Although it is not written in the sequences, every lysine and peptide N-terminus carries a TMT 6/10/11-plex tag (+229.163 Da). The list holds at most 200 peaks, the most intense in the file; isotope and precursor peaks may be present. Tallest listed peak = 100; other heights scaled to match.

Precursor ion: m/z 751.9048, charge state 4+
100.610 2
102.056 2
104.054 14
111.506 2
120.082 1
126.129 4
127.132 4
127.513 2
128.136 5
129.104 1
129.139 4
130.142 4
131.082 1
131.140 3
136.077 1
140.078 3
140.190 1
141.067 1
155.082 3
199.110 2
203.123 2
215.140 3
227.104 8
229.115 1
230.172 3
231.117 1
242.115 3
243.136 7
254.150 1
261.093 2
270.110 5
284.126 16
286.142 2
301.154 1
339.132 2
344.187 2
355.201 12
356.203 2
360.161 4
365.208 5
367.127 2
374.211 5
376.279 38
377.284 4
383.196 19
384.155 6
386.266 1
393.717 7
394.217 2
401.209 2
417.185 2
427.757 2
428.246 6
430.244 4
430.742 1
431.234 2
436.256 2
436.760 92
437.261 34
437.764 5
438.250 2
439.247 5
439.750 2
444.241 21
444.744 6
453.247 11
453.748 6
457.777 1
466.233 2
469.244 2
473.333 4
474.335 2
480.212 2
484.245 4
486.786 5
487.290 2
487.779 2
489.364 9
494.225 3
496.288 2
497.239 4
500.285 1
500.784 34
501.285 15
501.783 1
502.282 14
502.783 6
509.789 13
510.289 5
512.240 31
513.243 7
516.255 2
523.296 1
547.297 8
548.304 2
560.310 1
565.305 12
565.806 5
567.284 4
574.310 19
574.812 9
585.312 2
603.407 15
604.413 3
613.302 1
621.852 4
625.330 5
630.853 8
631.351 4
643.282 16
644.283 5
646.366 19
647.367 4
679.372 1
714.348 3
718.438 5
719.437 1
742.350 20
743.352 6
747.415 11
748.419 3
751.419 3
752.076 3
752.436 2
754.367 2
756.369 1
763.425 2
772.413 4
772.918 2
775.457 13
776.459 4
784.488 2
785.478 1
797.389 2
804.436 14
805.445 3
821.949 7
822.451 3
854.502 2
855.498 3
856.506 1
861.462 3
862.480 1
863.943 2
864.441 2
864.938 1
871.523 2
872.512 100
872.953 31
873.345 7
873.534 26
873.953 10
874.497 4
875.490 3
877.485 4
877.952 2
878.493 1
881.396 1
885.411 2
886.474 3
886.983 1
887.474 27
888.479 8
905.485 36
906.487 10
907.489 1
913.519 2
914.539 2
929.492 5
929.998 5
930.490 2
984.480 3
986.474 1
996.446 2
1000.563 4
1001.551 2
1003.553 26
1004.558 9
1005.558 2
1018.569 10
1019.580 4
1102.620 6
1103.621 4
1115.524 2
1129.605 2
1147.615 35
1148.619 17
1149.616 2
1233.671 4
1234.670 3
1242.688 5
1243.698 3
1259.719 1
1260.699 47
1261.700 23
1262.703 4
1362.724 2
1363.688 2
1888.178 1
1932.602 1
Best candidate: TTDVTGTIELPEGVEMVMPGDNIK
How sure: 99%
Calculated monoisotopic mass: 3003.5550 Da | Precursor mass error: +11.7 ppm | Matched intensity: 67% | Cleavages seen: 17 of 23 | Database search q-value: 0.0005 | Neutral mass: 3003.590 Da
Annotated peaks: y(1) = 376.279; y(2) = 489.364; y(3) = 603.407; y(4) = 718.438; y(5) = 775.457; y(6) = 872.512; y(6)^2+ = 436.760; y(7) = 1003.553; y(7)^2+ = 502.282; y(8) = 1102.620; y(9) = 1233.671; y(14)^2+ = 872.953; y(15)^2+ = 929.492; b(3) = 547.297; b(4) = 646.366; b(5) = 747.415; b(6) = 804.436; b(7) = 905.485; b(8) = 1018.569; b(9) = 1147.615; b(10) = 1260.699; y(6)-H2O = 854.502; y(6)-H2O^2+ = 427.757; y(6)-NH3^2+ = 428.246; y(14)-H2O^2+ = 863.943; y(14)-NH3^2+ = 864.441; b(7)-H2O = 887.474; b(8)-H2O = 1000.563; b(10)-H2O = 1242.688; a(7) = 877.485; int PG = 155.082; int PE-CO = 199.110; int MV-CO = 203.123; int TI = 215.140; int PE = 227.104; int MV = 231.117; int IE = 243.136; int EM = 261.093; int PGD = 270.110; int PEG = 284.126; int EGV = 286.142; int TIE = 344.187; int VEM = 360.161; int PEGV = 383.196; int PGDN = 384.155; int GTIE = 401.209; int GVEM = 417.185; int PGDNI = 497.239; int PEGVE = 512.240; int PEGVEM = 643.282; immonium E = 102.056; immonium M = 104.054; tag ion = 230.172; tag reporter = 126.129; tag reporter = 127.132; tag reporter = 128.136; tag reporter = 129.139; tag reporter = 130.142; tag reporter = 131.140; y(1) isotope = 377.284; y(6)^2+ isotope = 437.261; y(6)^2+ 2nd isotope = 437.764; y(7)^2+ isotope = 502.783; int PEGVE isotope = 513.243; b(3) isotope = 548.304; y(3) isotope = 604.413; int PEGVEM isotope = 644.283; b(4) isotope = 647.367; y(4) isotope = 719.437; b(5) isotope = 748.419; y(5) isotope = 776.459; b(6) isotope = 805.445; y(14)-NH3^2+ isotope = 864.938; a(7) isotope = 878.493; b(7)-H2O isotope = 888.479; b(7) isotope = 906.487; b(7) 2nd isotope = 907.489; y(15)^2+ isotope = 929.998; y(7) isotope = 1004.558; y(7) 2nd isotope = 1005.558; b(8) isotope = 1019.580; y(8) isotope = 1103.621; b(9) isotope = 1148.619; b(9) 2nd isotope = 1149.616; y(9) isotope = 1234.670; b(10)-H2O isotope = 1243.698; b(10) isotope = 1261.700; b(10) 2nd isotope = 1262.703

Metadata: A single TMT-labelled proteomics run of an Erwinia sample, apparently testing acquisition settings (Top10 HCD, isolation width 2, stepped collision energy 45, 60 min gradient). The sample was digested using trypsin. Fragmentation type: HCD.